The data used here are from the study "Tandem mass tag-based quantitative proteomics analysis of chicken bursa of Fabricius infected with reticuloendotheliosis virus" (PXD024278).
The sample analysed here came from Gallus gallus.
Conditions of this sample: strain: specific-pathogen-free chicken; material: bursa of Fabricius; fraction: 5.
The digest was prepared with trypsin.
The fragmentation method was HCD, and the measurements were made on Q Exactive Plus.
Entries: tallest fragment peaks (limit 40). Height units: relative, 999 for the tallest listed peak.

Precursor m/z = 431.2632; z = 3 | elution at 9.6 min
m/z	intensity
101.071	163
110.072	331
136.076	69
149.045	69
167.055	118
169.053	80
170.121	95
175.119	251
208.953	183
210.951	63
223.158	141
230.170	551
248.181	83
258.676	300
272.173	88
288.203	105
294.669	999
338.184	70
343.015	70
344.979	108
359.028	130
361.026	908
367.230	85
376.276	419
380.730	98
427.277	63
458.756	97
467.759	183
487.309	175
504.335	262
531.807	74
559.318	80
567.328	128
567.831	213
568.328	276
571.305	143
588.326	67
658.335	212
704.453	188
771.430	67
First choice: [TMT6plex]-RSDSLQK[TMT6plex] - good
Intensity explained: 43%
Bonds covered: 4 of 6
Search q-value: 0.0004
Ion assignments: {"Imm-Q": 101.07, "tag ion": 230.17, "b3++": 294.67, "b4++": 338.18, "y1": 376.28, "b6++": 458.76, "y2-NH3": 487.31, "y2": 504.34, "b3-NH3": 571.31, "b3": 588.33, "b4-NH3": 658.34, "y4": 704.45}